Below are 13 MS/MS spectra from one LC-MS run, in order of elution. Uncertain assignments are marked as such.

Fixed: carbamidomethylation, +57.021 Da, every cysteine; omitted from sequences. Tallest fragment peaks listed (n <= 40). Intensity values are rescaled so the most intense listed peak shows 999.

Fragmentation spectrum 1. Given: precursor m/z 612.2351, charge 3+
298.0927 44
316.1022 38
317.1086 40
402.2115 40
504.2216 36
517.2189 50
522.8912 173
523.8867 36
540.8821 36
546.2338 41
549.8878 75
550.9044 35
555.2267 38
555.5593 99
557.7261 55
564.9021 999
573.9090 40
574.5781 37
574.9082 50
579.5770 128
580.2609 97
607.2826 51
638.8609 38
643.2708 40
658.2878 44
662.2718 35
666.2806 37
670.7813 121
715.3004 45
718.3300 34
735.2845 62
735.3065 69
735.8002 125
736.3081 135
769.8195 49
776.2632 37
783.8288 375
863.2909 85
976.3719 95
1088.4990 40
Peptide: TS(ph)PEGGIHLSCHYCH
P(correct): 0.90
Competing matches: T(ph)SPEGGIHLSCHYCH 0.10
The fragments leave the site open.
Fragment matches for the leading candidate: {"y2-H2O": 298.0927, "y2": 316.1022, "y13+++": 522.8912, "precursor-H3PO4+++": 579.5770, "y11++": 670.7813, "y12++": 735.3065, "y5": 776.2632, "y13++": 783.8288, "y6": 863.2909, "y7": 976.3719}

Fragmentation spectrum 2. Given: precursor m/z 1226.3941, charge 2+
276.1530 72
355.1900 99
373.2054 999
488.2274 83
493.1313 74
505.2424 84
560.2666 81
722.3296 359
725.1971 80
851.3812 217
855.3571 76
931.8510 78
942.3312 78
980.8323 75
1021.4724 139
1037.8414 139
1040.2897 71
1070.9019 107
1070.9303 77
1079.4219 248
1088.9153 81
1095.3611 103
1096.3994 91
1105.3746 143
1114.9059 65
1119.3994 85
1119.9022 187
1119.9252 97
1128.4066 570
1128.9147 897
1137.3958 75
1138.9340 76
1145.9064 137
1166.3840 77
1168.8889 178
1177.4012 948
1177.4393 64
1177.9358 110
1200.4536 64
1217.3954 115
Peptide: M(ox)DDDS(ph)YS(ph)HHS(ph)GLEYADPEK
P(correct): 0.65
Competing matches: M(ox)DDDSY(ph)S(ph)HHS(ph)GLEYADPEK 0.15; M(ox)DDDS(ph)Y(ph)SHHS(ph)GLEYADPEK 0.15; M(ox)DDDS(ph)Y(ph)S(ph)HHSGLEYADPEK 0.05
The fragments leave the site open.
Fragment matches for the leading candidate: {"y2": 276.1530, "y3-H2O": 355.1900, "y3": 373.2054, "y4": 488.2274, "b4": 493.1313, "y6": 722.3296, "b6-H3PO4": 725.1971, "y7": 851.3812, "y9": 1021.4724, "y16++": 1037.8414, "b16++": 1040.2897, "y17++": 1095.3611, "precursor-H3PO4++": 1177.4012, "precursor-H2O++": 1217.3954}

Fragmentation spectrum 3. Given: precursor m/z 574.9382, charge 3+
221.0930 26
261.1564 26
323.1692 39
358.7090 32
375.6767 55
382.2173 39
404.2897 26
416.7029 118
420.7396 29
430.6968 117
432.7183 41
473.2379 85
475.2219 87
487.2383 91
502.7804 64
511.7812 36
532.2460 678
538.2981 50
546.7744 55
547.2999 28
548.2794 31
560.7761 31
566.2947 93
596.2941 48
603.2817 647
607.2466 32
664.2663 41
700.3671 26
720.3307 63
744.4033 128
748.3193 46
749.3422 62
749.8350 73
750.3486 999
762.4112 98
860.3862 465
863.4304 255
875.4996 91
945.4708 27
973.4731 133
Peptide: PKPSSS(ph)PVIFAGGQDR
P(correct): 0.45
Competing matches: PKPS(ph)SSPVIFAGGQDR 0.20; PKPSS(ph)SPVIFAGGQDR 0.20
The fragments leave the site open.
Fragment matches for the leading candidate: {"internal-IF": 261.1564, "y7++": 375.6767, "b8++": 430.6968, "y9-NH3++": 473.2379, "y4": 475.2219, "b9++": 487.2383, "b10-H3PO4++": 511.7812, "y5": 532.2460, "b11-H3PO4++": 547.2999, "b10++": 560.7761, "b6-H3PO4": 566.2947, "b11++": 596.2941, "y6": 603.2817, "b6": 664.2663, "y14++": 749.3422, "y7": 750.3486, "b8-H3PO4": 762.4112, "b8": 860.3862, "y8": 863.4304, "b9-H3PO4": 875.4996, "y9-NH3": 945.4708, "b9": 973.4731}

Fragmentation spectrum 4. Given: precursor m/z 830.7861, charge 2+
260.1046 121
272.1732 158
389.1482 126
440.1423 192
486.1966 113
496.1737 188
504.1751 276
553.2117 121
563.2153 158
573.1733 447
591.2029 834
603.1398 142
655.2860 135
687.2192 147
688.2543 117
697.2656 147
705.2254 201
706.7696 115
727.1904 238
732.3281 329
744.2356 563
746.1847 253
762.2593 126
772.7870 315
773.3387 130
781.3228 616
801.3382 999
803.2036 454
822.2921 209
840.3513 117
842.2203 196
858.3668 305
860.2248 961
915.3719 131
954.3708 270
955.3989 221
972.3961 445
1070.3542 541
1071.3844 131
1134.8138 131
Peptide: MQEDSPLGGGSS(ph)GEDD
P(correct): 0.70
Competing matches: MQEDSPLGGGS(ph)SGEDD 0.30
The fragments leave the site open.
Fragment matches for the leading candidate: {"b2": 260.1046, "b3": 389.1482, "b4": 504.1751, "b5": 591.2029, "b6": 688.2543, "y8-H3PO4": 705.2254, "y7": 746.1847, "y9-H3PO4": 762.2593, "b7": 801.3382, "y8": 803.2036, "b8-H2O": 840.3513, "y9-H2O": 842.2203, "b8": 858.3668, "y9": 860.2248, "b9": 915.3719, "b10": 972.3961, "y11": 1070.3542}

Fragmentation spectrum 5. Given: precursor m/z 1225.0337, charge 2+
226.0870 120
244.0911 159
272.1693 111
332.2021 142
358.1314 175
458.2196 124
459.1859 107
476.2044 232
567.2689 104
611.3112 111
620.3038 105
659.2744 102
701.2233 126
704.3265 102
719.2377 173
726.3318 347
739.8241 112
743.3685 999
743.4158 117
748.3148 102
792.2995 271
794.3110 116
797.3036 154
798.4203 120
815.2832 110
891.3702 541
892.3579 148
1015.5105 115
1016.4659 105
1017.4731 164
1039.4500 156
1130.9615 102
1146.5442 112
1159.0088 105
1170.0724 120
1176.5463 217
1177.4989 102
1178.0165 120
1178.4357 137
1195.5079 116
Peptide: RPS(ph)QDQVGEEGSQDLPAVTNQN
P(correct): 0.90
Fragment matches: {"y2-NH3": 244.0911, "y3-NH3": 358.1314, "y4-NH3": 459.1859, "y4": 476.2044, "internal-PAVTNQ": 611.3112, "y7-NH3": 726.3318, "y7": 743.3685, "b14-H3PO4++": 748.3148, "b6": 792.2995, "b14++": 797.3036, "b7": 891.3702, "b21++": 1159.0088}

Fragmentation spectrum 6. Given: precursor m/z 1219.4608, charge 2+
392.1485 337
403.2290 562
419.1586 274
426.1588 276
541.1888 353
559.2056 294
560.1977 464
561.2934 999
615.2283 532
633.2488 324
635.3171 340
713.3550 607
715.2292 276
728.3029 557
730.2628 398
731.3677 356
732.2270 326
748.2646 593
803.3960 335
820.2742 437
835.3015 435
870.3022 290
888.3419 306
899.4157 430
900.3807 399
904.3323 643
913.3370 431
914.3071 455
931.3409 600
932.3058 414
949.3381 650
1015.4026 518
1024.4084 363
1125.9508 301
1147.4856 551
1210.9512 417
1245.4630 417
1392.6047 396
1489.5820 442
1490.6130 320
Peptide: SSTDANGDSNPFDDDATS(ph)GTEVR
P(correct): 0.80
Competing matches: SSTDANGDSNPFDDDATSGT(ph)EVR 0.15
The fragments leave the site open.
Fragment matches for the leading candidate: {"y3": 403.2290, "b6-NH3": 559.2056, "y5": 561.2934, "b7-H2O": 615.2283, "b7": 633.2488, "y6": 728.3029, "b8-H2O": 730.2628, "y7-H3PO4": 731.3677, "b8": 748.2646, "b9": 835.3015, "y8": 900.3807, "b10-H2O": 931.3409, "b10-NH3": 932.3058, "b10": 949.3381, "y9": 1015.4026, "y19++": 1024.4084, "y11-H3PO4": 1147.4856, "precursor-NH3++": 1210.9512, "y11": 1245.4630, "y13": 1489.5820}

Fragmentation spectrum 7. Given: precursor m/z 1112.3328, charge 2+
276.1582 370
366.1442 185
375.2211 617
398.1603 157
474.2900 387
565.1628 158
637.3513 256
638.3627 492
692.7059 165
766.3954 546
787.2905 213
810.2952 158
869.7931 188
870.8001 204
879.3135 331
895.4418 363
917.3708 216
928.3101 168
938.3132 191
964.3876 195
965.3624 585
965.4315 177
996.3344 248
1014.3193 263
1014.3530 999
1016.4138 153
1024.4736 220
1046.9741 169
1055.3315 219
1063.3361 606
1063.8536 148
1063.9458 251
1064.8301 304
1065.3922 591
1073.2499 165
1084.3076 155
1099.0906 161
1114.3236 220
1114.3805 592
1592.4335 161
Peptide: TADS(ph)S(ph)S(ph)S(ph)EDEEEYVVEK
P(correct): 0.35
Competing matches: T(ph)ADS(ph)S(ph)SS(ph)EDEEEYVVEK 0.15; T(ph)ADSS(ph)S(ph)S(ph)EDEEEYVVEK 0.10; T(ph)ADS(ph)SS(ph)S(ph)EDEEEYVVEK 0.10
The fragments leave the site open.
Fragment matches for the leading candidate: {"y2": 276.1582, "y3": 375.2211, "y4": 474.2900, "y5": 637.3513, "y6": 766.3954, "y7": 895.4418, "y8": 1024.4736, "precursor-H3PO4++": 1063.3361}

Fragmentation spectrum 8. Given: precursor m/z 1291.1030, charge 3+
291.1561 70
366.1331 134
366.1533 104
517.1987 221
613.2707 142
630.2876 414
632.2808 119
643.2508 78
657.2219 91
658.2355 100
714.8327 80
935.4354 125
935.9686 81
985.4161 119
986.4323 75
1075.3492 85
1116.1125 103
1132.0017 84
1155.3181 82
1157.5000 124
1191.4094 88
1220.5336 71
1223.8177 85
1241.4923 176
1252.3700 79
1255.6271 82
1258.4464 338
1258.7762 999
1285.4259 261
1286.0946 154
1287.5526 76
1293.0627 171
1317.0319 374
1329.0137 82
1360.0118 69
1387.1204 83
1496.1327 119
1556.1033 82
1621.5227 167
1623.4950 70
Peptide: MAGQEIPEEGREVEEFS(ph)EDDDEDDS(ph)DDS(ph)EAEK
P(correct): 0.40
Fragment matches: {"b5": 517.1987, "b6-NH3": 613.2707, "b6": 630.2876, "b9": 985.4161, "y9": 1155.3181, "precursor-H3PO4+++": 1258.4464, "precursor-H3PO4+++ isotope": 1258.7762, "precursor-NH3+++": 1285.4259, "y26++": 1621.5227}

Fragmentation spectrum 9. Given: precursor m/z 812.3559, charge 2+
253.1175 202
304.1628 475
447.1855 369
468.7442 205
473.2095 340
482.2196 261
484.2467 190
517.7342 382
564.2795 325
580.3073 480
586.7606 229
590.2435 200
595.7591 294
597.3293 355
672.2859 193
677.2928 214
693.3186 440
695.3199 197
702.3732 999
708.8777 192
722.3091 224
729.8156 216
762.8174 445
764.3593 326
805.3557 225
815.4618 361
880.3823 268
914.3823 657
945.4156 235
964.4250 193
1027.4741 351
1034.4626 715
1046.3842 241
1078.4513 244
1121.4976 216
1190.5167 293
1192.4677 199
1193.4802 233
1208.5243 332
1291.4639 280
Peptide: RLS(ph)PPSSSAASSYSF
P(correct): 0.50
Competing matches: RLSPPS(ph)SSAASSYSF 0.25; RLSPPSS(ph)SAASSYSF 0.20
The fragments leave the site open.
Fragment matches for the leading candidate: {"y2": 253.1175, "b10-H3PO4++": 468.7442, "b9-H2O++": 473.2095, "b9++": 482.2196, "b10++": 517.7342, "y5": 590.2435, "b12-H2O++": 595.7591, "b13-H2O++": 677.2928, "b14++": 729.8156, "b7": 805.3557, "b9-H2O": 945.4156, "b10": 1034.4626, "b11": 1121.4976, "b12-H2O": 1190.5167, "b12": 1208.5243}

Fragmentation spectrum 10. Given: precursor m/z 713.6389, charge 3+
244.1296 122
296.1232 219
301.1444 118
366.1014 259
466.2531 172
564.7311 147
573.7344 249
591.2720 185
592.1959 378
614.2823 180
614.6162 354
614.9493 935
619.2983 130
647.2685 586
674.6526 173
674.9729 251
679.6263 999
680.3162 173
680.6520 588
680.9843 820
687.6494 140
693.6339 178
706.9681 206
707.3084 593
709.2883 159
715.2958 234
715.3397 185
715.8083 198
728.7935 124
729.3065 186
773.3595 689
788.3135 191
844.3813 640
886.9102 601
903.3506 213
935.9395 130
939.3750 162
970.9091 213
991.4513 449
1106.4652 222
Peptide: T(ph)PSPEPVDKDFYSEFGNK as its M+2 isotope
P(correct): 0.55
Competing matches: TPS(ph)PEPVDKDFYSEFGNK as its M+2 isotope 0.35
The fragments leave the site open.
Fragment matches for the leading candidate: {"y2-NH3": 244.1296, "y3-NH3": 301.1444, "b3": 366.1014, "b10-H2O++": 564.7311, "b10++": 573.7344, "b6-H3PO4": 591.2720, "b5": 592.1959, "b11++": 647.2685, "precursor-H3PO4+++": 680.3162, "precursor-H3PO4+++ isotope": 680.6520, "precursor-H3PO4+++ 2nd isotope": 680.9843, "precursor-H2O+++": 706.9681, "precursor-NH3+++": 707.3084, "b12++": 728.7935, "y13++": 773.3595, "b7": 788.3135, "y7": 844.3813, "b8": 903.3506, "y8": 991.4513, "y9": 1106.4652}

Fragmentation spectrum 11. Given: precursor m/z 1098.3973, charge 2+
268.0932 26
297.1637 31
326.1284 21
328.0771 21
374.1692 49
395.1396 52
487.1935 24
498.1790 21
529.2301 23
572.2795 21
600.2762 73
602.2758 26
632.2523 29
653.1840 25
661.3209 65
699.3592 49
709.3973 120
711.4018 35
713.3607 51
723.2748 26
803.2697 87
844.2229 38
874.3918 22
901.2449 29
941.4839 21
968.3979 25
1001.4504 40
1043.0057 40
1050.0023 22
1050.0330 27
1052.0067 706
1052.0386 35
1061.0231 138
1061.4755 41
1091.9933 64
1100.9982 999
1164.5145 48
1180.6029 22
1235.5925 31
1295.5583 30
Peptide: LHYDAICQYMGPS(ph)DTDDD
P(correct): 0.50
Competing matches: LHYDAICQYMGPSDT(ph)DDD 0.35
The fragments leave the site open.
Fragment matches for the leading candidate: {"a5": 572.2795, "b5": 600.2762, "b6": 713.3607, "y8-H3PO4": 803.2697, "y7": 844.2229, "y8": 901.2449, "b8": 1001.4504, "b9": 1164.5145, "b10": 1295.5583}

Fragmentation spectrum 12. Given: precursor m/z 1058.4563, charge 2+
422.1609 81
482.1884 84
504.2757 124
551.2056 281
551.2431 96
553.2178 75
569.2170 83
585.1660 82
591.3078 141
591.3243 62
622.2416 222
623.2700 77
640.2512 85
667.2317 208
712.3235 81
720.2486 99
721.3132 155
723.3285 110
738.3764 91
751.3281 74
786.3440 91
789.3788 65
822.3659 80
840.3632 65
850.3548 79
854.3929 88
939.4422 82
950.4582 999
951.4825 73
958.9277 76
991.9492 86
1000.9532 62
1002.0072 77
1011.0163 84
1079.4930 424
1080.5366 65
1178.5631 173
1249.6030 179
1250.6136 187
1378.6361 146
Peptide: SLSS(ph)PDAEAVEPDFSSIER
P(correct): 0.65
Competing matches: SLS(ph)SPDAEAVEPDFSSIER 0.20; S(ph)LSSPDAEAVEPDFSSIER 0.10
The fragments leave the site open.
Fragment matches for the leading candidate: {"y4": 504.2757, "y5": 591.3078, "b6": 667.2317, "y6": 738.3764, "b9-H3PO4": 840.3632, "b10-H3PO4": 939.4422, "y8": 950.4582, "y9": 1079.4930, "y10": 1178.5631, "y11": 1249.6030, "y11 isotope": 1250.6136, "y12": 1378.6361}

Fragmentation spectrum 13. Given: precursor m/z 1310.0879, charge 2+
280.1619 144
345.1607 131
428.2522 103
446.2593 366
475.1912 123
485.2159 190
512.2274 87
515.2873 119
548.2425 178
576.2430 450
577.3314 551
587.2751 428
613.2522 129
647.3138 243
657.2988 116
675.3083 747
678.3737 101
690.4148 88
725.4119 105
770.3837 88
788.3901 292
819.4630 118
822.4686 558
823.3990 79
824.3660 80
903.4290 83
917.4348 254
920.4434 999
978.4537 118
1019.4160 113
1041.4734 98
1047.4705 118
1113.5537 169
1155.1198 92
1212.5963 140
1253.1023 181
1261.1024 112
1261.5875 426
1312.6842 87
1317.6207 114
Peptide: T(ph)PSPLVLEGTIEQSS(ph)PPLS(ph)PTTK
P(correct): 0.45
Competing matches: T(ph)PSPLVLEGTIEQS(ph)SPPLS(ph)PTTK 0.15; TPS(ph)PLVLEGTIEQSS(ph)PPLS(ph)PTTK 0.15; T(ph)PSPLVLEGT(ph)IEQSSPPLS(ph)PTTK 0.10
The fragments leave the site open.
Fragment matches for the leading candidate: {"y4-H2O": 428.2522, "y4": 446.2593, "internal-S(ph)PPL": 475.1912, "y5-H3PO4": 515.2873, "a5": 548.2425, "b5": 576.2430, "b6-H3PO4": 577.3314, "y5": 613.2522, "a6": 647.3138, "b6-H2O": 657.2988, "b6": 675.3083, "b7-H3PO4": 690.4148, "y7-H3PO4": 725.4119, "b7-H2O": 770.3837, "b7": 788.3901, "b8-H3PO4": 819.4630, "y8-H3PO4": 822.4686, "y7": 823.3990, "y8-NH3": 903.4290, "b8": 917.4348, "y8": 920.4434, "precursor-H3PO4++": 1261.1024, "b12": 1317.6207}

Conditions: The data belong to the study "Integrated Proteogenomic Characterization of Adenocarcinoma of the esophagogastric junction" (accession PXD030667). The sample is from Homo sapiens. Protein cleavage by trypsin. The peptides were measured on autoflex.